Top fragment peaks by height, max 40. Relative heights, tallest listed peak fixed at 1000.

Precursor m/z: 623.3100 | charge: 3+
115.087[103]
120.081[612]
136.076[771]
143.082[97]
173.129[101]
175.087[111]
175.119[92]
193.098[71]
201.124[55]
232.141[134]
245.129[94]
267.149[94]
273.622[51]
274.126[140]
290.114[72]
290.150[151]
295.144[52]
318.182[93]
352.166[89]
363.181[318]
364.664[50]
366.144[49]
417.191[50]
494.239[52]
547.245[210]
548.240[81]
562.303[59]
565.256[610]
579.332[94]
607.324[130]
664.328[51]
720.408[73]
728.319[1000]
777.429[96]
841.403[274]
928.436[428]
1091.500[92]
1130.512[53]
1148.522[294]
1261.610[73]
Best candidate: AAFFGLLGYSLYWM[Oxidation]GR
ID confidence: 95%
Not ruled out: AAFFGLLGYSLYW[Oxidation]MGR (5%)
The peaks do not settle the modification site.
Mods: oxidation on M14; Molecular formula: C91H126N20O21S; Calculated mass: 1866.9127 Da; Error: -2.4 ppm; Taxon: Homo sapiens
Interpreted peaks (best match): {"y1": 175.119, "y2": 232.141, "y4": 565.256, "y5": 728.319, "y5++": 364.664, "y6": 841.403, "y7": 928.436, "y8": 1091.500, "y9": 1148.522, "y10": 1261.610, "b2": 143.082, "b3": 290.150, "b5": 494.239, "b6": 607.324, "b7": 720.408, "b8": 777.429, "y4-H2O": 547.245, "y9-H2O": 1130.512, "a2": 115.087, "a6": 579.332, "internal SL-CO": 173.129, "internal SL": 201.124, "internal FF-CO": 267.149, "internal FF": 295.144, "internal FGL": 318.182, "internal FFG": 352.166, "imm F": 120.081, "imm Y": 136.076}

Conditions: The analysed material came from Homo sapiens. The peptides result from digestion with trypsin. Fragmentation type: HCD.